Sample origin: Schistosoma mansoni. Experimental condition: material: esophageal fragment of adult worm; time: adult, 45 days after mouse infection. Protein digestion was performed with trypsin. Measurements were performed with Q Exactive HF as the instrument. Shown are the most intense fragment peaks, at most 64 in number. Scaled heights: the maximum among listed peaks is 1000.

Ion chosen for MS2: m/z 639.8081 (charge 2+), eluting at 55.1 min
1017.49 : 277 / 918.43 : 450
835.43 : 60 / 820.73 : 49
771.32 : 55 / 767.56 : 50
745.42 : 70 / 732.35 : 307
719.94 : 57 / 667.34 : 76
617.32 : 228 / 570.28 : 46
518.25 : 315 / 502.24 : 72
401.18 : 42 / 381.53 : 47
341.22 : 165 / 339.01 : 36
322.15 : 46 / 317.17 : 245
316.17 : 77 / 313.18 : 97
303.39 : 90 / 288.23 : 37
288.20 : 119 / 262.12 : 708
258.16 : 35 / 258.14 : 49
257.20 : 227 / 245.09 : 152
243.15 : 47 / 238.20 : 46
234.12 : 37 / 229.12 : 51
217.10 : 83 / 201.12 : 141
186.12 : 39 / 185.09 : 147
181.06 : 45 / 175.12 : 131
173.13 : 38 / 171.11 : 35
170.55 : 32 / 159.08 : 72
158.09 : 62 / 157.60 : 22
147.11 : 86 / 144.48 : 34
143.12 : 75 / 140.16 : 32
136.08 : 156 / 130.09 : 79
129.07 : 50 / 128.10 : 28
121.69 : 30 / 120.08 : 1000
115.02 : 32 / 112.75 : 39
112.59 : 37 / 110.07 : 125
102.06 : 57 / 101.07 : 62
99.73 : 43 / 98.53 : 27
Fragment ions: y1+ +K 147.11 | y5+ 518.25 | y6+ +V 617.32 | y7+ +D 732.35 | y8+ +W 918.43 | y9+ +V 1017.49 | b2+ +FN 262.12 | y1-NH3+ 130.09 | y2-H2O+ 258.14 | b2-NH3+ 245.09 | a2+ 234.12 | int(VWD) 401.18 | imm. Q 101.07 | imm. E 102.06 | imm. F 120.08
Assignment: FNVWDVGGQEK
Estimated probability: 99%
Alternatives: none found
Formula: C58H83N15O18; Calculated mass: 1277.6041 Da; Precursor error: -1.9 ppm; Backbone bonds with an ion: 6 of 10; Protein: ADP-ribosylation factor 6 (A0A5K4FBK7)